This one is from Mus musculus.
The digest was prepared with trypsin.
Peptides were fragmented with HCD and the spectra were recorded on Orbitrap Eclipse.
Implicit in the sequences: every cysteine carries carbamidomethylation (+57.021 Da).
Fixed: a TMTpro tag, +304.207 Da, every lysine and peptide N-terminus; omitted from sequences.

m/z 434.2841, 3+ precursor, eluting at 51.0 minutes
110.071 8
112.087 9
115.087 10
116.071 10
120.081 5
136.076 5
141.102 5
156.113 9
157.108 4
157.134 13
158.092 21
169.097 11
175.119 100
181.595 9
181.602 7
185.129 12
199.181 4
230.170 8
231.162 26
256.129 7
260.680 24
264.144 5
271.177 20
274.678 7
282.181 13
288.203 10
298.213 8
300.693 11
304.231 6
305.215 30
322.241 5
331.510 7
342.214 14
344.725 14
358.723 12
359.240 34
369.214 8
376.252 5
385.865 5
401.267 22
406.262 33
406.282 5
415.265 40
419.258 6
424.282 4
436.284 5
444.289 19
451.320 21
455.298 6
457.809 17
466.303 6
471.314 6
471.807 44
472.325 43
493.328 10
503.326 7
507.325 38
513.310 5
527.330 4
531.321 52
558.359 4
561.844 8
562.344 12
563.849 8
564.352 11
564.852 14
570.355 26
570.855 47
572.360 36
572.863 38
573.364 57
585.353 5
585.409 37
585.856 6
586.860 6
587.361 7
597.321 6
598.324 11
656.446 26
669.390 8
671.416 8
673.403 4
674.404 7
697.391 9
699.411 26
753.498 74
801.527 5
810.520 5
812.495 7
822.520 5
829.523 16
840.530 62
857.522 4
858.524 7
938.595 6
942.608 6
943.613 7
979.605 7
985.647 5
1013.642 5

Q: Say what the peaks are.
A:
112.087  imm. R-17
141.102  internal-PA-28
157.108  y1-18
157.134  internal-AL-28
158.092  y1-17
169.097  internal-PA
175.119  y1
185.129  internal-AL
231.162  b1^2
256.129  internal-SPA
271.177  y2-17
274.678  b2^2
282.181  internal-PAL
288.203  y2
298.213  internal-ALI
305.215  intact tag
342.214  y3-17
358.723  b4^2
359.240  y3
369.214  internal-SPAL
406.262  b5-18^2
415.265  b5^2
455.298  y4-17
466.303  internal-PALIA
471.807  b6^2
472.325  y4
507.325  b7^2
531.321  b2-17
585.409  y5
656.446  y6
699.411  b4-17
753.498  y7
801.527  a5
812.495  b5-17
822.520  y8-18
829.523  b5
840.530  y8
942.608  b6
943.613  b6 iso1
985.647  a7
1013.642  b7

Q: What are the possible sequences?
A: RSPALIALR
Est. probability: 0.99